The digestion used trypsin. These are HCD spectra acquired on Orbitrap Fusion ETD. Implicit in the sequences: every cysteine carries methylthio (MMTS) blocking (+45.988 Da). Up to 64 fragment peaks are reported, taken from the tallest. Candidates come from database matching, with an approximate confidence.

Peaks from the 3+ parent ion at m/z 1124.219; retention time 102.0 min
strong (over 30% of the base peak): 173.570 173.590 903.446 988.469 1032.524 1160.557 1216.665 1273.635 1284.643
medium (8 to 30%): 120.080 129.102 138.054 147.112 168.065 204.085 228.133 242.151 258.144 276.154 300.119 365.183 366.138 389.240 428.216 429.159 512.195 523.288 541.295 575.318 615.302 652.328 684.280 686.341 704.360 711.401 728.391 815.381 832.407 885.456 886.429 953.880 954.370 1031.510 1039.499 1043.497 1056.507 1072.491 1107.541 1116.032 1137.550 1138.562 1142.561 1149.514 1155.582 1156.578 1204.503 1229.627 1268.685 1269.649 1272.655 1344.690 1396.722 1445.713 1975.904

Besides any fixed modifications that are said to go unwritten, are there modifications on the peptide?
The answer is no.

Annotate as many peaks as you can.
y1 +K: 147.112
y2 +E: 276.154
y3 +L: 389.240
y4 +W: 575.318
y5 +E: 704.360
y6 +Q: 832.407
y7 +A: 903.446
y8 +Q: 1031.510
y9 +E: 1160.557
y10 +L: 1273.635
y11 +A: 1344.690
y12 +T: 1445.713
b4: 428.216
b5 +I: 541.295
b7 +GL: 711.401
b10 +TDE: 1056.507
b11 +V: 1155.582
b12 +L: 1268.685
b13 +Q: 1396.722
y1-18: 129.102
y2-18: 258.144
y5-18: 686.341
y6-17: 815.381
y7-18: 885.456
y7-17: 886.429
y9-18: 1142.561
y18-17^2+: 1043.497
b5-18: 523.288
b10-17: 1039.499
b11-18: 1137.550
b11-17: 1138.562
internal-LN: 228.133
internal-LQ: 242.151
internal-PSD: 300.119
internal-PSDE: 429.159

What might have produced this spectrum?
EALNIGLTDEVLQPSDETTALEQAQEWLEK [0.99]

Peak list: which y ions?
y1, y2, y3, y4, y5, y6, y7, y8, y9, y10, y11 and y12.

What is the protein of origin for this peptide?
Ethylmalonyl-CoA decarboxylase (Echdc1, Q9D9V3), residues 237 to 266.

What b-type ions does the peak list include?
b4, b5, b7, b10, b11, b12 and b13.

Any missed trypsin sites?
Zero.